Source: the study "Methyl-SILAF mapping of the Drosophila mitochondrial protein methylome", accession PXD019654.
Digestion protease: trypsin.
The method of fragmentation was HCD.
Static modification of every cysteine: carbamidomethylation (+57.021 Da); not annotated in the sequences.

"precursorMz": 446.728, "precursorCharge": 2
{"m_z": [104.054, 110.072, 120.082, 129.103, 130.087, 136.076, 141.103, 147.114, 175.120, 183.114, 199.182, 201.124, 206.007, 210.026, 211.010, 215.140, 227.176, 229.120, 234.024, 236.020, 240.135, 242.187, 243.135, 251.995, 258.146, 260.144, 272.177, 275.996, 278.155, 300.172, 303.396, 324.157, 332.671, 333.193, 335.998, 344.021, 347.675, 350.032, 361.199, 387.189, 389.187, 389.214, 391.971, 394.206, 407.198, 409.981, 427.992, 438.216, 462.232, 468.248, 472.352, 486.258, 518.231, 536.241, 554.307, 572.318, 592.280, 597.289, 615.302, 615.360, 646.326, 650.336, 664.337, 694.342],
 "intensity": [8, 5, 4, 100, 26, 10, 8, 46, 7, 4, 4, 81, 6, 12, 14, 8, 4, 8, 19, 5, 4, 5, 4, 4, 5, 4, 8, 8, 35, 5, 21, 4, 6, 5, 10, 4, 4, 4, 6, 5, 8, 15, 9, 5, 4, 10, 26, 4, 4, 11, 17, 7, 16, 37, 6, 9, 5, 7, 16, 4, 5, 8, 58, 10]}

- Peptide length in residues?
  7 residues in total.

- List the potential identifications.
  * DLKEEMK (99%)

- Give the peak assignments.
  147.114  y1
278.155  y2
407.198  y3
536.241  y4
664.337  y5
332.671  y5++
389.214  y6++
229.120  b2
486.258  b4
615.302  b5
129.103  y1-H2O
130.087  y1-NH3
260.144  y2-H2O
389.187  y3-H2O
518.231  y4-H2O
646.326  y5-H2O
324.157  y5-NH3++
468.248  b4-H2O
597.289  b5-H2O
201.124  a2
438.216  precursor-NH3++
240.135  int. KE-H2O
242.187  int. LK
258.146  int. KE
387.189  int. KEE
104.054  M immonium

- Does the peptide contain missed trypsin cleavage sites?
  1, on the C-terminal side of K3.

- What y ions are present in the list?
  y1, y2, y3, y4, y5 and y6.

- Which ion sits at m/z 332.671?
  Ion: y5++. m/z: 332.671. Corresponds to the last 5 residues (KEEMK), charge 2+.